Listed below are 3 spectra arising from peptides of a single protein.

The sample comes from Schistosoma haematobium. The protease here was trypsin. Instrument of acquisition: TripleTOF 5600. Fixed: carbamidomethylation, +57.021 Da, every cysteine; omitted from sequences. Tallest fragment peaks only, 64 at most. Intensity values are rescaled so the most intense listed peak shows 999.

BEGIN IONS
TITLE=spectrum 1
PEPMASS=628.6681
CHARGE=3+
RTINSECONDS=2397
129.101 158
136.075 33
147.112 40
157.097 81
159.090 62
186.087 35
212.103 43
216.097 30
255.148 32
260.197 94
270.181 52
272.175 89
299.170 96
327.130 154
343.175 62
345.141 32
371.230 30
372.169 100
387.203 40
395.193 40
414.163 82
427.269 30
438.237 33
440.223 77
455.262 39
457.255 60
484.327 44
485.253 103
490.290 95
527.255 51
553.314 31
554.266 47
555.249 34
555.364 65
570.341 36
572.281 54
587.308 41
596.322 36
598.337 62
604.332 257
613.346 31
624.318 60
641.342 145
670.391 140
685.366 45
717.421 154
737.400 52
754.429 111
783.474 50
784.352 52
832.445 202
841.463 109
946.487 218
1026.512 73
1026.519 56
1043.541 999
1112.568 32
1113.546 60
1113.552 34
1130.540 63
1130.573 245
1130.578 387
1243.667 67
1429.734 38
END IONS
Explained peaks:
| m/z | ion |
|---|---|
| 147.112 | y1+ +K |
| 260.197 | y2+ +I |
| 490.290 | y4+ +TE |
| 604.332 | y5+ +N |
| 717.421 | y6+ +L |
| 832.445 | y7+ +D |
| 946.487 | y8+ +N |
| 1043.541 | y9+ +P |
| 1130.573 | y10+ +S |
| 1243.667 | y11+ +I |
| 1429.734 | y12+ +W |
| 157.097 | b2+ +GV |
| 270.181 | b3+ +L |
| 455.262 | b5+ +GQ |
| 641.342 | b6+ +W |
| 754.429 | b7+ +I |
| 841.463 | b8+ +S |
| 371.230 | y3-H2O+ |
| 587.308 | y5-NH3+ |
| 1026.512 | y9-NH3+ |
| 1112.568 | y10-H2O+ |
| 1113.546 | y10-NH3+ |
| 438.237 | b5-NH3+ |
| 624.318 | b6-NH3+ |
| 737.400 | b7-NH3+ |
| 129.101 | a2+ |
| 427.269 | a5+ |
| 613.346 | a6+ |
| 186.087 | internal GQ |
| 212.103 | internal PN |
| 216.097 | internal NT |
| 299.170 | internal LGQ |
| 327.130 | internal PND |
| 345.141 | internal NTE |
| 372.169 | internal GQW |
| 387.203 | internal WIS |
| 414.163 | internal SPND |
| 485.253 | internal LGQW |
| 159.090 | imm. W |
Proposed peptides:
  GVLGQWISPNDLNTEIK (confidence 99%)

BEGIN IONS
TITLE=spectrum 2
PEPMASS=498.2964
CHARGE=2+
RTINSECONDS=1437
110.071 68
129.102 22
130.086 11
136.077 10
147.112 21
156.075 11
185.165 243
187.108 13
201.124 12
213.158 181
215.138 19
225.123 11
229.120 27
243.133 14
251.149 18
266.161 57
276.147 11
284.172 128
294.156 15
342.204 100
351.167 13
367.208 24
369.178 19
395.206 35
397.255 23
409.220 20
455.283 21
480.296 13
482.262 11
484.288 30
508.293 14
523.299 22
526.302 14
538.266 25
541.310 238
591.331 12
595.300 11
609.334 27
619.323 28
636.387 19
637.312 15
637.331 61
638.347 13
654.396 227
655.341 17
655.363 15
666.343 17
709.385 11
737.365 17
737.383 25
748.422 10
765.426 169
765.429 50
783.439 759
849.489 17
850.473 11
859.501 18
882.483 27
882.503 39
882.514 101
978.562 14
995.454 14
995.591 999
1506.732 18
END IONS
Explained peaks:
| m/z | ion |
|---|---|
| 147.112 | y1+ +K |
| 284.172 | y2+ +H |
| 397.255 | y3+ +L |
| 484.288 | y4+ +S |
| 541.310 | y5+ +G |
| 654.396 | y6+ +L |
| 783.439 | y7+ +E |
| 882.503 | y8+ +V |
| 213.158 | b2+ +LV |
| 342.204 | b3+ +E |
| 455.283 | b4+ +L |
| 849.489 | b8+ |
| 129.102 | y1-H2O+ |
| 130.086 | y1-NH3+ |
| 266.161 | y2-H2O+ |
| 523.299 | y5-H2O+ |
| 636.387 | y6-H2O+ |
| 765.426 | y7-H2O+ |
| 185.165 | a2+ |
| 995.591 | precursor+ |
| 201.124 | internal SL |
| 215.138 | internal EL-CO |
| 225.123 | internal EL-H2O |
| 229.120 | internal VE |
| 243.133 | internal EL |
| 251.149 | internal LH |
| 395.206 | internal GSLH |
| 110.071 | imm. H |
Proposed peptides:
  LVELGSLHK (confidence 99%)

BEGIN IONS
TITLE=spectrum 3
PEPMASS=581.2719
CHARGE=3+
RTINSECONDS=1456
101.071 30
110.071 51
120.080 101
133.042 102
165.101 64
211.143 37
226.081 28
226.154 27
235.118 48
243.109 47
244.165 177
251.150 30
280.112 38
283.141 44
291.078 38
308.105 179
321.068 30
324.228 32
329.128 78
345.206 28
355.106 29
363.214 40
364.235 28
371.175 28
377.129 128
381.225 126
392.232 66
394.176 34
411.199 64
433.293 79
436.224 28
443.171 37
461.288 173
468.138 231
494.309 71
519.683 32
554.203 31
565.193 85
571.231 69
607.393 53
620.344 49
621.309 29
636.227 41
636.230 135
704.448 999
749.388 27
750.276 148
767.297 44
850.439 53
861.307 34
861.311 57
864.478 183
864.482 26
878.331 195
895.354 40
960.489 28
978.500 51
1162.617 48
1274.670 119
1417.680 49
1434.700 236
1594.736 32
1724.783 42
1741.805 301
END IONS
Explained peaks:
| m/z | ion |
|---|---|
| 244.165 | y2+ +PK |
| 381.225 | y3+ +H |
| 494.309 | y4+ +I |
| 607.393 | y5+ +I |
| 704.448 | y6+ +P |
| 864.478 | y7+ +C |
| 1274.670 | y11+ |
| 1434.700 | y12+ +C |
| 1594.736 | y13+ +C |
| 308.105 | b2+ +FC |
| 468.138 | b3+ +C |
| 565.193 | b4+ +P |
| 636.227 | b5+ +A |
| 750.276 | b6+ +N |
| 878.331 | b7+ +Q |
| 226.154 | y2-H2O+ |
| 363.214 | y3-H2O+ |
| 1417.680 | y12-NH3+ |
| 861.307 | b7-NH3+ |
| 280.112 | a2+ |
| 1741.805 | precursor+ |
| 211.143 | internal PI |
| 235.118 | internal HP |
| 243.109 | internal NQ |
| 251.150 | internal IH |
| 283.141 | internal PAN |
| 321.068 | internal CC |
| 324.228 | internal PII |
| 329.128 | internal CPA |
| 364.235 | internal IIH |
| 371.175 | internal CPI |
| 411.199 | internal PANQ |
| 443.171 | internal CPAN |
| 461.288 | internal PIIH |
| 571.231 | internal PANQC |
| 101.071 | imm. Q |
| 110.071 | imm. H |
| 120.080 | imm. F |
| 133.042 | imm. C(cam) |
Proposed peptides:
  FCCPANQCPIIHPK (confidence 99%)

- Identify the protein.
  phosphoenolpyruvate carboxykinase (GTP) (PCK1, A0A095BVS7).

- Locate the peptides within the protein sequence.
  LVELGSLHK (61-69), GVLGQWISPNDLNTEIK (113-129), FCCPANQCPIIHPK (411-424).

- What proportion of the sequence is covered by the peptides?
  40/626 residues (6%).